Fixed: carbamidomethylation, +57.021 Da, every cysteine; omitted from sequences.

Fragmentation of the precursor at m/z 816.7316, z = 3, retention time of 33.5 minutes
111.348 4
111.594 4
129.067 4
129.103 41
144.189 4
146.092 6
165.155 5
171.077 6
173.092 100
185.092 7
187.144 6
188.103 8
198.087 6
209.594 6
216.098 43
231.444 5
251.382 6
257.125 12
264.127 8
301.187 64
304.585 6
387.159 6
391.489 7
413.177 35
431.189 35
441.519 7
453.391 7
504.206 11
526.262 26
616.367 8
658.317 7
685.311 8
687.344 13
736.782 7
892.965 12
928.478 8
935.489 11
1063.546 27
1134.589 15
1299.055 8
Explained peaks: y(2) at 173.09, y(3) at 301.19, y(6) at 616.37, y(9) at 935.49, y(10) at 1063.55, y(11) at 1134.59, b(2) at 216.10, b(4) at 431.19, b(6) at 658.32, y(13)-NH3²⁺ at 687.34, b(2)-H2O at 198.09, b(4)-H2O at 413.18, b(5)-H2O at 526.26, a(2) at 188.10, int. QQ at 257.13
Leading candidate: NTNTINNGTQQQAQSMTTTIKPG - probable
PTMs: none; Molecular formula: C98H166N32O39S; Calculated monoisotopic mass: 2447.1711 Da; Mass error: +0.8 ppm; Intensity explained: 67%; From protein: Probable ATP-dependent RNA helicase DDX6 (DDX6, P26196); Residues: 47-69; Measured neutral mass: 2447.173 Da; Order not fixed by the main ion series: N1-T2, N3-T4, I5-N6, N7-Q12, S15-T17, T18-I20, P22-G23

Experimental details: Sample organism: Homo sapiens. Fragmentation type: HCD.